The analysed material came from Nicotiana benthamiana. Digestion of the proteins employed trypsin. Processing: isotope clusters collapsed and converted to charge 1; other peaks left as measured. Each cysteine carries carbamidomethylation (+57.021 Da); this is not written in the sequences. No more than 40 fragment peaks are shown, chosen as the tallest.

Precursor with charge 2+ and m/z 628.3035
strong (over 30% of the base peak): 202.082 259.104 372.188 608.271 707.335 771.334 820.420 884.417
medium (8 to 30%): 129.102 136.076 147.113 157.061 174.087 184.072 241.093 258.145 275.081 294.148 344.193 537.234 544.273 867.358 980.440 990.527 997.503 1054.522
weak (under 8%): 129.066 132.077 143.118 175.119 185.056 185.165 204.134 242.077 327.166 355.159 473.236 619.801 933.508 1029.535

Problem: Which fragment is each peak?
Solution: [(202.082, "b2"), (884.417, "y7"), (259.104, "b3"), (771.334, "y6"), (820.420, "y7-CH4SO"), (707.335, "y6-CH4SO"), (608.271, "y5"), (372.188, "b4"), (174.087, "a2"), (1054.522, "y9"), (344.193, "a4"), (990.527, "y9-CH4SO"), (241.093, "b3-H2O"), (537.234, "y4"), (136.076, "Y immonium"), (997.503, "y8"), (294.148, "y2"), (129.102, "y1-H2O"), (184.072, "b2-H2O"), (544.273, "y5-CH4SO"), (258.145, "int. SGI"), (147.113, "y1"), (355.159, "b4-NH3"), (242.077, "b3-NH3"), (933.508, "y8-CH4SO"), (473.236, "y4-CH4SO"), (185.056, "b2-NH3")]

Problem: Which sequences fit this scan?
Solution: NSGIIYANEM(+15.99)K - very high